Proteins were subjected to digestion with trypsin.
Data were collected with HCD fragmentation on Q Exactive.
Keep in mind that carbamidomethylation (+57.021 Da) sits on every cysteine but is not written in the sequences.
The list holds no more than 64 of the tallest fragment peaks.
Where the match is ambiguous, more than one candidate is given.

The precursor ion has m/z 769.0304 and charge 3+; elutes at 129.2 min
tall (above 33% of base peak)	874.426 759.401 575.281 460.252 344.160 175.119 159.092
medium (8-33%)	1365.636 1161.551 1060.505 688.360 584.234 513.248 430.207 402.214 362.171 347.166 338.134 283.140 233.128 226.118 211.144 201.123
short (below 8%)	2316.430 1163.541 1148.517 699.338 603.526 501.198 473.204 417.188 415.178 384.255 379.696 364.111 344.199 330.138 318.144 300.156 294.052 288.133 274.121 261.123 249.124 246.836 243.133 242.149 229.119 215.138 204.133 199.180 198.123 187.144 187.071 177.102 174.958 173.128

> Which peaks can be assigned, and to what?
y1 +R 175.119 | y3 +GD 347.166 | y4 +L 460.252 | y5 +D 575.281 | y6 +L 688.360 | y7 +A 759.401 | y8 +D 874.426 | y9 +W 1060.505 | y10 +T 1161.551 | y12 +GF 1365.636 | b3 +[Gln->pyro-Glu]-QEP 338.134 | b4 +Y 501.198 | y3-NH3 330.138 | b5-H2O 584.234 | a4 473.204 | internal-DA 187.071 | internal-TL-CO 187.144 | internal-PQ-CO 198.123 | internal-LD-CO 201.123 | internal-LP 211.144 | internal-TL 215.138 | internal-PQ 226.118 | internal-LD 229.119 | internal-PY-CO 233.128 | internal-FT 249.124 | internal-PY 261.123 | internal-PQG 283.140 | internal-TW 288.133 | internal-DAL 300.156 | internal-PYT-H2O 344.160 | internal-PYT 362.171 | internal-PQGF 430.207 | Imm-W 159.092

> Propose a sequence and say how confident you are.
[Gln->pyro-Glu]-QEPYTLPQGFTWDALDLGDR (0.99)

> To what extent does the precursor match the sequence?
The computed m/z is 769.0306; the error is therefore -0.2 ppm.